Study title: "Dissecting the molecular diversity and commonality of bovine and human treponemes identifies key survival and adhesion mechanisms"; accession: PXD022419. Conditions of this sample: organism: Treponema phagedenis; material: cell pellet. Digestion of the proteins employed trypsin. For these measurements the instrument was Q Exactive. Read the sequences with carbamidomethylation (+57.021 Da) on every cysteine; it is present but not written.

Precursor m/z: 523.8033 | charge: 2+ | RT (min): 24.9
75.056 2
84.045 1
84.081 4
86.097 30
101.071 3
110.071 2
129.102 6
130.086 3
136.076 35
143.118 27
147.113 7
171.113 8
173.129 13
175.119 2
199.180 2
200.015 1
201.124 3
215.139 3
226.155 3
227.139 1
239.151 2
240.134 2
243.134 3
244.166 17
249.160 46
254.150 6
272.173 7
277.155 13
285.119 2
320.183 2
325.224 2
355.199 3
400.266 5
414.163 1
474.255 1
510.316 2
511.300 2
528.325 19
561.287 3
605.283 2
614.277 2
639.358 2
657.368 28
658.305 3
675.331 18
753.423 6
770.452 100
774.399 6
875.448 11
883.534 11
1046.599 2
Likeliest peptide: YILEQKPR (99%)
Mods: none
Chemical formula: C48H79N13O13
Monoisotopic mass: 1045.5920 Da
Precursor mass error: +0.0 ppm
Bond coverage: 7 of 7
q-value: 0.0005
Observed mass: 1045.592 Da
Fragment ions: immonium E-H2O (84.045); immonium K-NH3 (84.081); immonium L/I (86.097); immonium Q (101.071); immonium Y (136.076); y1 (175.119); int LE-CO (215.139); int KP (226.155); int LE (243.134); a2 (249.160); y2 (272.173); b2 (277.155); y5-H2O++ (320.183); y3 (400.266); y4-H2O (510.316); y4-NH3 (511.300); y4 (528.325); y5-H2O (639.358); y5 (657.368); y6-NH3 (753.423); y6 (770.452); y7 (883.534); prec (1046.599)
Apparently also in the isolation window: GITVNSTEPK/2 at m/z 523.28, with y1 (147.113); b2 (171.113); y2 (244.166); y4 (474.255); y5 (561.287); y6 (675.331); y7 (774.399); y8 (875.448)